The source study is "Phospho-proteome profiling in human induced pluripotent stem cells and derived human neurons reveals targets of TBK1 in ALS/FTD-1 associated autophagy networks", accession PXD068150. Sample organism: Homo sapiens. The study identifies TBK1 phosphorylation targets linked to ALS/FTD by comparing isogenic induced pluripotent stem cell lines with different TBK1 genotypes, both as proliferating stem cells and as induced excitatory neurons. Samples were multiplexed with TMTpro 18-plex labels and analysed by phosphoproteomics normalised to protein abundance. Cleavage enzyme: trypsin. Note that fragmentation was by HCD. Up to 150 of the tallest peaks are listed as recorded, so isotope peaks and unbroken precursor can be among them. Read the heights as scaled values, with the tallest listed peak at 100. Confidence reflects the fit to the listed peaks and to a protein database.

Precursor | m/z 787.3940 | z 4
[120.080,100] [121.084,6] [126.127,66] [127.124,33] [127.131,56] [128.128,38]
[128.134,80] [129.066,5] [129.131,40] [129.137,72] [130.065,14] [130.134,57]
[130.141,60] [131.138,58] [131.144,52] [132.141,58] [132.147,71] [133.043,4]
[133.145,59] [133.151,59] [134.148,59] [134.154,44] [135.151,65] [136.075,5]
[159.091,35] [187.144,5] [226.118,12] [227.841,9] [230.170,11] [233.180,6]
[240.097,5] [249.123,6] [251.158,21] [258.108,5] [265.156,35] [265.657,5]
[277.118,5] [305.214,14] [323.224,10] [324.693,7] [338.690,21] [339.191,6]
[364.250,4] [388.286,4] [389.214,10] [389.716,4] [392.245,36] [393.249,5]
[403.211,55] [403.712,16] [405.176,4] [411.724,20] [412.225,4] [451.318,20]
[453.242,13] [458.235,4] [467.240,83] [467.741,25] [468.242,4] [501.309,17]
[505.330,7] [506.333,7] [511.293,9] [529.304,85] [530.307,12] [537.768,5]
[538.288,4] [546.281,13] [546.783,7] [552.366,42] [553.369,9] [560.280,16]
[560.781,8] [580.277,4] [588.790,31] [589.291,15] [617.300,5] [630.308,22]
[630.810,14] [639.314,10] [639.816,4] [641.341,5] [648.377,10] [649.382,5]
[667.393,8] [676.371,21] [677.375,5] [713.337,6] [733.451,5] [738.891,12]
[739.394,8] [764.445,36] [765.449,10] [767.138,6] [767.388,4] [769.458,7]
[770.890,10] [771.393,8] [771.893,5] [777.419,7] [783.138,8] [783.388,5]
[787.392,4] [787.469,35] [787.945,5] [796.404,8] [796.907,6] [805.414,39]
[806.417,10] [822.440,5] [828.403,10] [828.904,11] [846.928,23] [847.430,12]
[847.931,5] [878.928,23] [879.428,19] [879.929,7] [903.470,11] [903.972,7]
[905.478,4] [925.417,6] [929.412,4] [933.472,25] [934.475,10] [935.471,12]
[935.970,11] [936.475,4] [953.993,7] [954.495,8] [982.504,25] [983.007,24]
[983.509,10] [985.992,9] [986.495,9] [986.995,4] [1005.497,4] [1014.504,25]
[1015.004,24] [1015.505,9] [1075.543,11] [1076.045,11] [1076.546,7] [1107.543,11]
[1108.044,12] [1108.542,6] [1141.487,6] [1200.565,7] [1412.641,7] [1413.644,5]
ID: [TMTpro]-SHFEQWGTLTDC[Carbamidomethyl]VVM[Oxidation]RDPN[Deamidated]TK[TMTpro]
Estimated probability: 99%
Elemental formula: C124[13C]14H214N32[15N]4O43S2
Error: +0.3 ppm
Explained intensity: 89%
Bonds covered: 16 of 20
Matched peaks: 120.080 immonium F, 121.084 immonium F isotope, 126.127 tag reporter, 127.124 tag reporter, 127.131 tag reporter, 128.128 tag reporter, 128.134 tag reporter, 129.131 tag reporter, 129.137 tag reporter, 130.134 tag reporter, 130.141 tag reporter, 131.138 tag reporter, 131.144 tag reporter, 132.141 tag reporter, 132.147 tag reporter, 133.043 immonium C(cam), 133.145 tag reporter, 133.151 tag reporter, 134.148 tag reporter, 134.154 tag reporter, 135.151 tag reporter, 159.091 immonium W, 240.097 internal-EQ-H2O, 249.123 internal-FE-CO, 258.108 internal-EQ, 265.156 b2^2, 265.657 b2^2 isotope, 277.118 internal-FE, 305.214 tag ion, 338.690 b3^2, 339.191 b3^2 isotope, 364.250 a1, 392.245 b1, 393.249 b1 isotope, 403.211 b4^2, 403.712 b4^2 isotope, 405.176 internal-FEQ, 451.318 y1, 458.235 b5-H2O^2, 467.240 b5^2, 467.741 b5^2 isotope, 468.242 b5^2 2nd isotope, 501.309 a2, 511.293 b2-H2O, 529.304 b2, 530.307 b2 isotope, 552.366 y2, 553.369 y2 isotope, 560.280 b6^2, 560.781 b6^2 isotope, 580.277 b7-NH3^2, 588.790 b7^2, 589.291 b7^2 isotope, 630.308 b8-H2O^2, 630.810 b8-H2O^2 isotope, 639.314 b8^2, 639.816 b8^2 isotope, 641.341 y8^2, 648.377 a3, 649.382 y3-H2O, 667.393 y3, 676.371 b3, 677.375 b3 isotope, 738.891 y10-CH4SO^2, 739.394 y10-CH4SO^2 isotope, 764.445 y4, 765.449 y4 isotope, 770.890 y10^2, 771.393 p-CH4SO^4, 777.419 a4, 783.138 p-NH3^4, 783.388 p-NH3^4 isotope, 787.392 p^4, 796.404 y11-CH4SO^2, 796.907 y11-CH4SO^2 isotope, 805.414 b4, 806.417 b4 isotope, 828.403 y11^2, 828.904 y11^2 isotope, 846.928 y12-CH4SO^2, 847.430 y12-CH4SO^2 isotope, 847.931 y12-CH4SO^2 2nd isotope, 878.928 y12^2, 879.428 y12^2 isotope, 879.929 y12^2 2nd isotope, 903.470 y13-CH4SO^2, 903.972 y13-CH4SO^2 isotope, 905.478 a5, 933.472 b5, 934.475 b5 isotope, 935.471 y13^2, 935.970 y13^2 isotope, 936.475 y13^2 2nd isotope, 953.993 y14-CH4SO^2, 954.495 y14-CH4SO^2 isotope, 982.504 y15-CH4SO^2, 983.007 y15-CH4SO^2 isotope, 983.509 y15-CH4SO^2 2nd isotope, 985.992 y14^2, 986.495 y14^2 isotope, 986.995 y14^2 2nd isotope, 1005.497 y15-H2O^2, 1014.504 y15^2, 1015.004 y15^2 isotope, 1015.505 y15^2 2nd isotope, 1075.543 y16-CH4SO^2, 1076.045 y16-CH4SO^2 isotope, 1076.546 y16-CH4SO^2 2nd isotope, 1107.543 y16^2, 1108.044 y16^2 isotope, 1108.542 y16^2 2nd isotope